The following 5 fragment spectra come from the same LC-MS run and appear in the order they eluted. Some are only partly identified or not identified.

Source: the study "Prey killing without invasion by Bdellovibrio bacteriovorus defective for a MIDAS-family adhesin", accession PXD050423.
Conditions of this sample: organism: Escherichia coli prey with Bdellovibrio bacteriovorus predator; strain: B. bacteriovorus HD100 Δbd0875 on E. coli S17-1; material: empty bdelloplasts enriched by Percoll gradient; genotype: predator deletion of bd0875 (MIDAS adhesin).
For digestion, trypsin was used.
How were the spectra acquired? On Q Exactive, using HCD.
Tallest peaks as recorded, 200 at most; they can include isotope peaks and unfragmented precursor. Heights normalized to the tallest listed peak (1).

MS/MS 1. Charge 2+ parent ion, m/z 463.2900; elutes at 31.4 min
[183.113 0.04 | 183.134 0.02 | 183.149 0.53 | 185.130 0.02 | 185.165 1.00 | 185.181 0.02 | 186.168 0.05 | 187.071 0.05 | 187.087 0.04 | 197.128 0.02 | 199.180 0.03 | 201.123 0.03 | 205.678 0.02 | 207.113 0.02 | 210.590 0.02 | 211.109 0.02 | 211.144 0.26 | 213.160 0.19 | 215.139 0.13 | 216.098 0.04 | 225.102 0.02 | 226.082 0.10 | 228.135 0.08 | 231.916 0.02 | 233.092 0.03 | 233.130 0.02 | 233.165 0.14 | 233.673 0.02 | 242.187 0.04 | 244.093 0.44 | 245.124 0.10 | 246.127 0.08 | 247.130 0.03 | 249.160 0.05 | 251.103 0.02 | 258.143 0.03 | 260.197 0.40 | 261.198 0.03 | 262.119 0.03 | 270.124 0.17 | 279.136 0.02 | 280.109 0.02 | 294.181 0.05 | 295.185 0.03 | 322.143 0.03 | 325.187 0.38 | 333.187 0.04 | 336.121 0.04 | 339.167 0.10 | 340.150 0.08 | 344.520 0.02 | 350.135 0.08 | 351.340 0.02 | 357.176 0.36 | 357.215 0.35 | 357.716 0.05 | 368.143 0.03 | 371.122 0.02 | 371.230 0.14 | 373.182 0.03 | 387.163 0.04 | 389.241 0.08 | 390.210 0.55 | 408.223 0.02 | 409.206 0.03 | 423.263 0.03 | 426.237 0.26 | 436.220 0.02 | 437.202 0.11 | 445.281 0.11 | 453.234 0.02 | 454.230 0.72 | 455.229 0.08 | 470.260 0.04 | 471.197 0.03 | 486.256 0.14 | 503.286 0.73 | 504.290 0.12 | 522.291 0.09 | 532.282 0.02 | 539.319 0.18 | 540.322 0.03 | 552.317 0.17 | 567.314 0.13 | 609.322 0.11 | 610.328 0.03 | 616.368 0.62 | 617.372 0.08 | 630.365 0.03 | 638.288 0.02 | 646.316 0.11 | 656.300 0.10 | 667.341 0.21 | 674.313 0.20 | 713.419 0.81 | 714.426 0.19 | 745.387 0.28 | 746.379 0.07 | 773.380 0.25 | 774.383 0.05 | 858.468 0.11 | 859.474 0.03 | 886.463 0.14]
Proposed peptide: VLPLNELK
Confidence: 99%
Also possible: none in contention
Peak labels: 185.165: a2 | 186.168: a2 iso1 | 213.160: b2 | 242.187: y2-H2O | 260.197: y2 | 261.198: y2 iso1 | 325.187: int. PLN | 339.167: int. LNE-H2O | 357.176: int. LNE | 357.215: y6++ | 357.716: y6++ iso1 | 371.230: y3-H2O | 389.241: y3 | 454.230: int. PLNE | 455.229: int. PLNE iso1 | 470.260: int. LNEL | 486.256: y4-NH3 | 503.286: y4 | 504.290: y4 iso1 | 567.314: int. PLNEL | 616.368: y5 | 617.372: y5 iso1 | 713.419: y6 | 714.426: y6 iso1
Looks chimeric with: DDRVTSVLIGASR (3+), giving 333.187: y3 | 387.163: b3 | 390.210: y4 | 674.313: b6 | 773.380: b7 | 886.463: b8

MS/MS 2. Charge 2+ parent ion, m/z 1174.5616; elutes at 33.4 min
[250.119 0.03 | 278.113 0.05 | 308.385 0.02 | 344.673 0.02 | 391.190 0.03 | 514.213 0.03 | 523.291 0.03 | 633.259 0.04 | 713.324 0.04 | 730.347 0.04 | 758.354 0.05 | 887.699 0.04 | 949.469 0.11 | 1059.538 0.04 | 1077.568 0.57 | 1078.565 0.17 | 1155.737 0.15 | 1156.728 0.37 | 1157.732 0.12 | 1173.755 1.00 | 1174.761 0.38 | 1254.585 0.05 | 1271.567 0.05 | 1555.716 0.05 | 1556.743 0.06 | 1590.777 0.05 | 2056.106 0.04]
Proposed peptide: NYLTEHPEATDPRDYLQSAK
Confidence: 60%
Also possible: anything else [40%]
Peak labels: 250.119: a2 | 278.113: b2 | 391.190: b3 | 514.213: int. PEATD | 730.347: a6 | 758.354: b6 | 1059.538: y9-H2O | 1077.568: y9 | 1078.565: y9 iso1 | 1271.567: b11 | 1590.777: y14

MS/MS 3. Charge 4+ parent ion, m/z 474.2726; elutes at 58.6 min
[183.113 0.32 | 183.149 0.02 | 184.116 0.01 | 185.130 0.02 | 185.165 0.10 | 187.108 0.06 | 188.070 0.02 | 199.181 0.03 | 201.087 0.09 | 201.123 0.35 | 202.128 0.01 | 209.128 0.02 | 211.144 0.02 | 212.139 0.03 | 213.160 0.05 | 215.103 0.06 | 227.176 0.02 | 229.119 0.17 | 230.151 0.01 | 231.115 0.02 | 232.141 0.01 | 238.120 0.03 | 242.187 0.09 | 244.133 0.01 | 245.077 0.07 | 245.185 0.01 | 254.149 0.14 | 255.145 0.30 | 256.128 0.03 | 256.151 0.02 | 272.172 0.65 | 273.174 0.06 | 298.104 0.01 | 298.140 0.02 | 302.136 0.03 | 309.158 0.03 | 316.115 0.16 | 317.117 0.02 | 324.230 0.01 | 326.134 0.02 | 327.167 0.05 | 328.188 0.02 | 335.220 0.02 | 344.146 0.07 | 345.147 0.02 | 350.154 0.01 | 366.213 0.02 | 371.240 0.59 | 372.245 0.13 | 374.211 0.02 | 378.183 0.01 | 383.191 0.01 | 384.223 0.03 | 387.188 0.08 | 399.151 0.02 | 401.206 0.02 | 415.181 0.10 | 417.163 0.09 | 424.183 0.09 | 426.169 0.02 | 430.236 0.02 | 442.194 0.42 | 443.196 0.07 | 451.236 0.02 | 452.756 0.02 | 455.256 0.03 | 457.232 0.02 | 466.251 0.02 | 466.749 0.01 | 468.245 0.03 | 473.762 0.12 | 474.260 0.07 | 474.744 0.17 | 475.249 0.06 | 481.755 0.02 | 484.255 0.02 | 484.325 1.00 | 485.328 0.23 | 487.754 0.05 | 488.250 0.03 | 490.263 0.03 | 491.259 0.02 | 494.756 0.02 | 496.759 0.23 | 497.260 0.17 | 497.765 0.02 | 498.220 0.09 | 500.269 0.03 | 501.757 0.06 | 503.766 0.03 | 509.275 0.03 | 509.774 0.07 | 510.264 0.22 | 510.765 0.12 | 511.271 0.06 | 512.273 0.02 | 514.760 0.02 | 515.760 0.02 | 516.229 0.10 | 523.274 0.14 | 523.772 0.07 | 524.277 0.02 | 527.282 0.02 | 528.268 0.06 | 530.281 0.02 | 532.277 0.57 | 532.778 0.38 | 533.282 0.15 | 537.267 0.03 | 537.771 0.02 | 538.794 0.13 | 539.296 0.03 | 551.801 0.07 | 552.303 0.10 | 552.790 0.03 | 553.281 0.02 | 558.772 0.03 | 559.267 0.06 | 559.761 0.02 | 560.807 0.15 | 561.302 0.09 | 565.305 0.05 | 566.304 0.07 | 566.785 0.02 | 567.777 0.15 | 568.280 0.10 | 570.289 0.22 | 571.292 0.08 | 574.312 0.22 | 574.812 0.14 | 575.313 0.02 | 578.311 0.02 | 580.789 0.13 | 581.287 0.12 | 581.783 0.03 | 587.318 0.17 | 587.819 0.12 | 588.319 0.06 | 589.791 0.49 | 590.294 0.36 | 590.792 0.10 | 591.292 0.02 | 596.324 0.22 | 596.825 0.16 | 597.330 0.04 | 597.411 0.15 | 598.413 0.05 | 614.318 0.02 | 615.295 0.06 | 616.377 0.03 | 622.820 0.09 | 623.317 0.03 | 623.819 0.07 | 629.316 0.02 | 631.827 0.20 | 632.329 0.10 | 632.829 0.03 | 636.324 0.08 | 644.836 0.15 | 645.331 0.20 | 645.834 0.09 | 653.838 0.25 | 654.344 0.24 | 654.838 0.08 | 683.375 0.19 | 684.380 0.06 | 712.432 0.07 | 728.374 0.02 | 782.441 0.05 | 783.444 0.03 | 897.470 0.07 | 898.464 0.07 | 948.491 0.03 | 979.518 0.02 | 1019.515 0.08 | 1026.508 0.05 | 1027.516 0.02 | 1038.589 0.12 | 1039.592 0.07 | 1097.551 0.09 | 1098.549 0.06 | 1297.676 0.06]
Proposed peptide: VTAEDVLKPGTADILVPR
Confidence: 99%
Also possible: none in contention
Peak labels: 183.113: b2-H2O | 184.116: b2-H2O iso1 | 201.123: b2 | 202.128: b2 iso1 | 238.120: int. PGT-H2O | 254.149: b3-H2O | 255.145: y2-NH3 | 256.128: int. PGT | 256.151: y2-NH3 iso1 | 272.172: y2 | 273.174: y2 iso1 | 298.104: int. AED-H2O | 302.136: int. TAE | 316.115: int. AED | 317.117: int. AED iso1 | 326.134: int. EDV-H2O | 327.167: int. PGTA | 328.188: int. DVL | 344.146: int. EDV | 345.147: int. EDV iso1 | 371.240: y3 | 372.245: y3 iso1 | 383.191: b4-H2O | 384.223: int. KPGT | 401.206: b4 | 415.181: int. AEDV | 417.163: int. TAED | 442.194: int. PGTAD | 443.196: int. PGTAD iso1 | 457.232: int. EDVL | 484.325: y4 | 485.328: y4 iso1 | 498.220: b5-H2O | 516.229: b5 | 597.411: y5 | 598.413: y5 iso1 | 615.295: b6 | 712.432: y6 | 728.374: b7 | 1038.589: y10 | 1039.592: y10 iso1 | 1297.676: b13

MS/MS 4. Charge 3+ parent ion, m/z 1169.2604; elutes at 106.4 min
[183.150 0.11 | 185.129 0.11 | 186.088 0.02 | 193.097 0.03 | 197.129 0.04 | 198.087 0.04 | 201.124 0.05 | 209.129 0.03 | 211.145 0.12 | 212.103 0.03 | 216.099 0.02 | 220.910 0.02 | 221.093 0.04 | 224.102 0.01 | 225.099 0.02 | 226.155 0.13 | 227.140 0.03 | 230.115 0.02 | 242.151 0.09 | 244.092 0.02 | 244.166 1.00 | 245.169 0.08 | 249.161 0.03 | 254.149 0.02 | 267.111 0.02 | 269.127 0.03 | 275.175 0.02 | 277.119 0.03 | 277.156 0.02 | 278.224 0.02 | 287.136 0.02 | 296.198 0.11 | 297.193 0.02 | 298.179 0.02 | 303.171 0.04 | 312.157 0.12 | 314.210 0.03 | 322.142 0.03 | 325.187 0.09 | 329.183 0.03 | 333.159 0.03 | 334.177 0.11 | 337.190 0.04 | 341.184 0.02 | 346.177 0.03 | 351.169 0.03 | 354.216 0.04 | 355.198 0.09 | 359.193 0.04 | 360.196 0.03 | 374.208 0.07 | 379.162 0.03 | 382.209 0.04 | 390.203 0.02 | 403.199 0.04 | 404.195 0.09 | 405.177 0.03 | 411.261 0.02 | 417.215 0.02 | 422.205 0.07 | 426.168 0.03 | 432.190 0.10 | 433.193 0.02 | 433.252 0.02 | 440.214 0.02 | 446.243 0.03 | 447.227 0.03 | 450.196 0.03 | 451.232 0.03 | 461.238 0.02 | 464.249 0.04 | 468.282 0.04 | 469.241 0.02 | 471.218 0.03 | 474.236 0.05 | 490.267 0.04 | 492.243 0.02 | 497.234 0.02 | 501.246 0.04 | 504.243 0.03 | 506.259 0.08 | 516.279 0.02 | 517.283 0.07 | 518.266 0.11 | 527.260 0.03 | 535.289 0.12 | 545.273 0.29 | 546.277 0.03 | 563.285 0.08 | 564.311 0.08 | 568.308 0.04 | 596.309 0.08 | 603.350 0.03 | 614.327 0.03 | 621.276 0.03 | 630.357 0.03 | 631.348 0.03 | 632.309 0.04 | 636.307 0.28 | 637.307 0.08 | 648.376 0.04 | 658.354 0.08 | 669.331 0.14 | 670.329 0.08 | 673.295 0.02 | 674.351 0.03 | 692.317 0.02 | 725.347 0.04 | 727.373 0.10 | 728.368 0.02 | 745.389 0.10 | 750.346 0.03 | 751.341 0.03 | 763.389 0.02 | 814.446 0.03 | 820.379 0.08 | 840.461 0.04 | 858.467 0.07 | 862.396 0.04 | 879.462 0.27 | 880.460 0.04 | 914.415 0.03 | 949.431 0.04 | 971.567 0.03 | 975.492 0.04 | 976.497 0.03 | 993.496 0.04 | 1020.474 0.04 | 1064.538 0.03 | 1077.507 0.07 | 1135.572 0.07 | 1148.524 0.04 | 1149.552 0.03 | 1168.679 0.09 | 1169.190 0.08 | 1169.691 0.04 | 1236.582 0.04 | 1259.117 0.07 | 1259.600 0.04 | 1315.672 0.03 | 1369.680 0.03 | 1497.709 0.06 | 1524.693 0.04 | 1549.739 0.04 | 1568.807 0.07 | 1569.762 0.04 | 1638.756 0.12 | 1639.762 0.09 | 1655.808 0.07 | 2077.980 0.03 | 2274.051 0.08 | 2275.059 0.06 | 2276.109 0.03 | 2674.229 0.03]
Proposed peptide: LAGTGYLSILPVDQGVEHSAGASFAANPLYFDPK
Confidence: 99%
Also possible: none in contention
Peak labels: 183.150: int. LP-CO | 185.129: b2 | 186.088: int. QG | 193.097: int. GY-CO | 197.129: int. PV | 198.087: int. GTG-H2O | 201.124: int. LS | 211.145: int. LP | 212.103: int. NP | 216.099: int. GTG | 221.093: int. GY | 225.099: int. HS | 226.155: y2-H2O | 227.140: y2-NH3 | 230.115: int. AGT | 242.151: b3 | 244.092: int. DQ | 244.166: y2 | 245.169: y2 iso1 | 249.161: int. YL-CO | 267.111: int. EH | 277.156: int. YL | 287.136: int. AGTG | 296.198: int. LSI-H2O | 312.157: int. PVD | 314.210: int. LSI | 322.142: int. TGY | 325.187: b4-H2O | 334.177: int. GYL | 341.184: y3-H2O | 359.193: y3 | 374.208: int. PLY | 379.162: int. GTGY | 382.209: b5-H2O | 404.195: int. FAAN | 411.261: int. SILP | 426.168: int. YFD | 440.214: int. PVDQ | 497.234: int. PVDQG | 506.259: y4 | 535.289: a6 | 545.273: b6-H2O | 546.277: b6-H2O iso1 | 563.285: b6 | 596.309: int. PVDQGV | 636.307: int. PLYFD | 637.307: int. PLYFD iso1 | 658.354: b7-H2O | 669.331: y5 | 670.329: y5 iso1 | 745.389: b8-H2O | 763.389: b8 | 858.467: b9-H2O | 879.462: y7 | 880.460: y7 iso1 | 971.567: b10-H2O | 975.492: y8-H2O | 976.497: y8-H2O iso1 | 993.496: y8 | 1064.538: y9 | 1135.572: y10 | 1259.117: y24++ | 1315.672: y25++ | 1369.680: y12 | 1497.709: y14 | 1638.756: y16-NH3 | 1639.762: y16-NH3 iso1 | 1655.808: y16 | 2077.980: y20

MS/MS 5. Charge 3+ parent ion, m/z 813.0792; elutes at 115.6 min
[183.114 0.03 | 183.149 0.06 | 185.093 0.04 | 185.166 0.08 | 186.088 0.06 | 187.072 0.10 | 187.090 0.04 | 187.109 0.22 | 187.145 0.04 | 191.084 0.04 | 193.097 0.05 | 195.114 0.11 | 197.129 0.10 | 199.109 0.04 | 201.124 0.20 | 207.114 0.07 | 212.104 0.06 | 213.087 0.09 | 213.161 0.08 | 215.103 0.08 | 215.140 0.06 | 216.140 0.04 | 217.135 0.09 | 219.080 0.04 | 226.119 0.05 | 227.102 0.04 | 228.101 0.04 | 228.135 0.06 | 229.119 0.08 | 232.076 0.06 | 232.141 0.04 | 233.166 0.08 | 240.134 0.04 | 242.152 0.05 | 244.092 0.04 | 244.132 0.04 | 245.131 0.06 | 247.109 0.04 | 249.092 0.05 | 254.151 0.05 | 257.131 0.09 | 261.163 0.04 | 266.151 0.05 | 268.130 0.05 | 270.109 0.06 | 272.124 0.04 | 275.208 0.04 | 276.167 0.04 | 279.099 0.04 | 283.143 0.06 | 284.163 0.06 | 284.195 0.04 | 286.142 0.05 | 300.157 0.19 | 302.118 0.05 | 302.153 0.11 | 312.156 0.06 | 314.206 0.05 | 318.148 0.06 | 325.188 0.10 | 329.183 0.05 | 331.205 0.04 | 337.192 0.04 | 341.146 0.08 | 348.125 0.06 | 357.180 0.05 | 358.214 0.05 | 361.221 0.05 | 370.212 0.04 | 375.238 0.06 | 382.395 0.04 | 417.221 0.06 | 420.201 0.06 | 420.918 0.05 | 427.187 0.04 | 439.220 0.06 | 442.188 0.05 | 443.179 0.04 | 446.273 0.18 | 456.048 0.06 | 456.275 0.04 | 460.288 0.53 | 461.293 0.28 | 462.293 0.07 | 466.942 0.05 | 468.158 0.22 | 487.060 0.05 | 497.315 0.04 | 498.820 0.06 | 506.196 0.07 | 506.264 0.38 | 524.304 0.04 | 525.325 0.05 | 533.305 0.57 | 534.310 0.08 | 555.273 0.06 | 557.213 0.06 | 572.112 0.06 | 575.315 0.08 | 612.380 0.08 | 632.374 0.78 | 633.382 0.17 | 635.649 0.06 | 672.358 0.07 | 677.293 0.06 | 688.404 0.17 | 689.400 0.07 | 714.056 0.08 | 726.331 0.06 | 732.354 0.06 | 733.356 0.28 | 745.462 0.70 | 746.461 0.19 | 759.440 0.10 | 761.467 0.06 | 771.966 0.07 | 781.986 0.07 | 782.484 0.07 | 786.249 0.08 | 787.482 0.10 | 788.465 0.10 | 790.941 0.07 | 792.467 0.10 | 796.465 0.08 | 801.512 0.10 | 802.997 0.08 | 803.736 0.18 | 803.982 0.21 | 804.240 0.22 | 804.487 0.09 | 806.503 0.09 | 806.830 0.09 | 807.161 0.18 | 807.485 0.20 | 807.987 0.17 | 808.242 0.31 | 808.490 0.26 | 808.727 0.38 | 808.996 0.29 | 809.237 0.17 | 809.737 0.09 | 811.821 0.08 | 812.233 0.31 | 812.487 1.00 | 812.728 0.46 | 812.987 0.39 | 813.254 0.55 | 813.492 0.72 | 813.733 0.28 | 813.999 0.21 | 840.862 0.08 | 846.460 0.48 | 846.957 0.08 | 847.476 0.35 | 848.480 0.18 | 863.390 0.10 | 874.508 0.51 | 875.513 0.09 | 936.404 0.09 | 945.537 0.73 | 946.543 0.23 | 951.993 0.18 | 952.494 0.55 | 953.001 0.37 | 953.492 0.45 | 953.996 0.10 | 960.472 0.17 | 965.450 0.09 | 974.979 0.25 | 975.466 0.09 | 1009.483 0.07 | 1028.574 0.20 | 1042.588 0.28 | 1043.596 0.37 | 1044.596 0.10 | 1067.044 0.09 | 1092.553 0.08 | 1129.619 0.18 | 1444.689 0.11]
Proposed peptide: VDVGSTLVESAGETM(ox)AEIVSAVTR
Confidence: 90%
Also possible: none in contention
Peak labels: 187.109: a2 | 215.103: b2 | 226.119: int. VGS-H2O | 244.132: int. VGS | 272.124: int. DVG | 276.167: y2 | 314.206: int. TLV | 348.125: int. M(ox)AE | 358.214: y3-NH3 | 375.238: y3 | 446.273: y4 | 533.305: y5 | 534.310: y5 iso1 | 632.374: y6 | 633.382: y6 iso1 | 672.358: b7 | 745.462: y7 | 746.461: y7 iso1 | 874.508: y8 | 875.513: y8 iso1 | 945.537: y9 | 946.543: y9 iso1 | 1028.574: y10-CH4SO | 1129.619: y11-CH4SO